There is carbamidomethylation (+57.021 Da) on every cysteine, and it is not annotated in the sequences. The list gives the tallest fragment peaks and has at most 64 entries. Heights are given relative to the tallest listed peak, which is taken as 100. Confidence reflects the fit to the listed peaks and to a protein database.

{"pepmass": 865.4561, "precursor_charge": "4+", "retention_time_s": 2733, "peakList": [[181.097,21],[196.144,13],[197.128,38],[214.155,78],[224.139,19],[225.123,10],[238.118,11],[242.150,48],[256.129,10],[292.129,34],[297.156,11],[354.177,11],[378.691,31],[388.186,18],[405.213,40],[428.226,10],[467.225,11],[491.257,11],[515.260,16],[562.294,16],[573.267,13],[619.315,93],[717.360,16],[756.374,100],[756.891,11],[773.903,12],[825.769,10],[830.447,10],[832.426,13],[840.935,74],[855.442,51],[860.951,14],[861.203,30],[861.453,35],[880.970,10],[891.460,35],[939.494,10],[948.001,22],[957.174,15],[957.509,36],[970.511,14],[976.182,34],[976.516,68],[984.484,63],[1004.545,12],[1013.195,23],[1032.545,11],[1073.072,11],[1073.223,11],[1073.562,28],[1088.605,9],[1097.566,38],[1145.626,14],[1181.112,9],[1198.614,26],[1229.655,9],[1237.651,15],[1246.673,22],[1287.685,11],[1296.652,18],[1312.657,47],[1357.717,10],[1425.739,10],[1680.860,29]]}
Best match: QLYQGPAQVLSEHLLTPASINTLEVHGATNTR - secure, 99%
Modifications: none | Formula: C151H244N44O49 | Monoisotopic mass: 3457.7954 Da | Mass error: -0.0 ppm | Intensity explained: 88% | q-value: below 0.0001 | Protein: Putative mitochondrial outer membrane beta-barrel protein (CTHT_0046540, G0S9N6) | Organism: Chaetomium thermophilum | Measured neutral mass: 3457.795 Da
Peak assignments: y4 491.257, y5 562.294, y6 619.315, y7 756.374, y7^2+ 378.691, y8 855.442, y8^2+ 428.226, y9 984.484, y10 1097.566, y11 1198.614, y12 1312.657, y13 1425.739, y14^2+ 756.891, y16 1680.860, y16^2+ 840.935, y17^2+ 891.460, y18^2+ 948.001, y19^2+ 1004.545, y20^2+ 1073.072, y22^2+ 1181.112, y23^2+ 1237.651, y27^3+ 957.174, y28^3+ 976.182, y30^3+ 1073.223, b2 242.150, b3 405.213, y16-NH3^2+ 832.426, y18-NH3^2+ 939.494, b2-H2O 224.139, b2-NH3 225.123, b3-NH3 388.186, b4-H2O 515.260, b5-NH3 573.267, b12-H2O 1296.652, b13-H2O^2+ 717.360, b14-H2O^2+ 773.903, b15-H2O^2+ 830.447, b16-H2O^2+ 880.970, b23-NH3^2+ 1229.655, a2 214.155, parent-H2O^4+ 860.951, parent-NH3^4+ 861.203, internal-PAS-H2O 238.118, internal-PAS 256.129, internal-YQ 292.129, internal-PAQ 297.156, internal-QGPA 354.177, internal-LSEH 467.225, parent-NH3^4+ M+1 861.453, y27^3+ M+1 957.509, y28^3+ M+1 976.516, y30^3+ M+1 1073.562

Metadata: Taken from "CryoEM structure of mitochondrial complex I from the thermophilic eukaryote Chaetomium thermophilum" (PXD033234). Sample source (organism): Thermochaetoides thermophila. The sample: material: purified mitochondrial complex I. The protease here was trypsin. MS2 spectra: HCD, acquired on Orbitrap Fusion Lumos.